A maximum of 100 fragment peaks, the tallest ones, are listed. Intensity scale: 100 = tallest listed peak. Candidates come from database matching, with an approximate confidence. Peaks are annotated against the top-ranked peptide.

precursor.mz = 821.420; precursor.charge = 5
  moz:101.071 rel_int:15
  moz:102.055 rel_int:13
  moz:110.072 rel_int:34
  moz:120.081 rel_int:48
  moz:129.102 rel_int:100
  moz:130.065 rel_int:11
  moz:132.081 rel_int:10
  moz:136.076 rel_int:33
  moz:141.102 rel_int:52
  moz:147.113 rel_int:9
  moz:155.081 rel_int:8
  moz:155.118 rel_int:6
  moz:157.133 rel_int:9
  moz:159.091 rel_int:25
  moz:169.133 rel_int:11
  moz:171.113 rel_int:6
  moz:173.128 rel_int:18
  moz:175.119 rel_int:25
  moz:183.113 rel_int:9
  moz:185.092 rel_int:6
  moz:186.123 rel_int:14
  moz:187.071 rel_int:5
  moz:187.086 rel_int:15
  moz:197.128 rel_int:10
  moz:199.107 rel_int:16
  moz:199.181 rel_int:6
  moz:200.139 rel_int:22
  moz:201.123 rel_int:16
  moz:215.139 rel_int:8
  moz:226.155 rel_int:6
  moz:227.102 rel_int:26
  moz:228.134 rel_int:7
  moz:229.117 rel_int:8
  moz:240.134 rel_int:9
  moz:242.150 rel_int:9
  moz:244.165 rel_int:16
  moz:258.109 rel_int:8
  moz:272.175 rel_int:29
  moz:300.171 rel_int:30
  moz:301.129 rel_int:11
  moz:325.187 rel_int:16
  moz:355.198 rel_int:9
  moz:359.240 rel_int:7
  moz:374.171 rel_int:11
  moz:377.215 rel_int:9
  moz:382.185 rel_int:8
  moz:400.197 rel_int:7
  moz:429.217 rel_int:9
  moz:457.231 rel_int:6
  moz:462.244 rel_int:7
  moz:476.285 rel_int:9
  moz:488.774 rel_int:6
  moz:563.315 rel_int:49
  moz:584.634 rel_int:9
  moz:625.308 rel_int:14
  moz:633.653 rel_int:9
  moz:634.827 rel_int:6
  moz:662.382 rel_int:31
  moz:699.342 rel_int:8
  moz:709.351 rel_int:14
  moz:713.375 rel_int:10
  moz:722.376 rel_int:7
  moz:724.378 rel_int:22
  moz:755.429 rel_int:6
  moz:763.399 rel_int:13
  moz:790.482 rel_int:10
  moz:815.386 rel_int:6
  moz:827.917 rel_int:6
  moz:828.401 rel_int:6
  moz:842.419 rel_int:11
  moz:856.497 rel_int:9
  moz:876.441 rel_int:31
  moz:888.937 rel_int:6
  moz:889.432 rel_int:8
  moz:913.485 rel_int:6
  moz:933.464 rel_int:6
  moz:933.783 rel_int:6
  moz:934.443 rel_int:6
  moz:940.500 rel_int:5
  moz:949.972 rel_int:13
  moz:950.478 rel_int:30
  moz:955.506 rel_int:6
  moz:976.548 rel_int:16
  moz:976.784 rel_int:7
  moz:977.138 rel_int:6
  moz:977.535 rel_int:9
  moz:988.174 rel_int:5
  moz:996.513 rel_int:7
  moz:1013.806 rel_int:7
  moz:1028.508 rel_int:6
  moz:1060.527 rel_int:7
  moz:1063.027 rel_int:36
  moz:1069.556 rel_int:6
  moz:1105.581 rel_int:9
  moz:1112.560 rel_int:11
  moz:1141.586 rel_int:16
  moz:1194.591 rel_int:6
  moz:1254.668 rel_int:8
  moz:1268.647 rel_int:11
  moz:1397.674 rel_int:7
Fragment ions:
175.119  y1
377.215  y3
476.285  y4
563.315  y5
662.382  y6
790.482  y7
976.548  y9
488.774  y9++
1105.581  y10
1268.647  y11
634.827  y11++
1397.674  y12
699.342  y12++
763.399  y13++
827.917  y14++
876.441  y15++
584.634  y15+++
949.972  y16++
633.653  y16+++
1063.027  y18++
1112.560  y19++
950.478  y24+++
988.174  y25+++
300.171  b2
429.217  b3
913.485  b8
1141.586  b10
1254.668  b11
940.500  b16++
272.175  a2
169.133  PV-CO internal
173.128  VT-CO internal
183.113  VT-H2O internal
186.123  GK internal
187.071  EG internal
197.128  PV internal
199.107  PE-CO internal
201.123  VT internal
227.102  PE internal
229.117  LD internal
258.109  EAG internal
301.129  HY internal
355.198  PEK internal
374.171  PEF internal
400.197  HYV internal
457.231  LDLD internal
102.055  E immonium
110.072  H immonium
120.081  F immonium
136.076  Y immonium
159.091  W immonium
Matches:
1. LWEAGKLDLDIPVQ(deam)HYVPEFPEKEYEGEKVSVTTR	55%
2. LWEAGKLDLDIPVQHYVPEFPEKEYEGEKVSVTTR with an M+1 precursor	45%
From protein: Serine beta-lactamase-like protein LACTB, mitochondrial (LACTB, P83111)
Residues: 177-211

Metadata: Material from Homo sapiens was analysed. The sample: material: peripheral blood mononuclear cells; treatment: inflammatory stimulation plus dexamethasone; extract: nuclear proteins; method: Q Exactive LC-MS/MS. The digesting enzyme was trypsin. Which fragmentation method? HCD.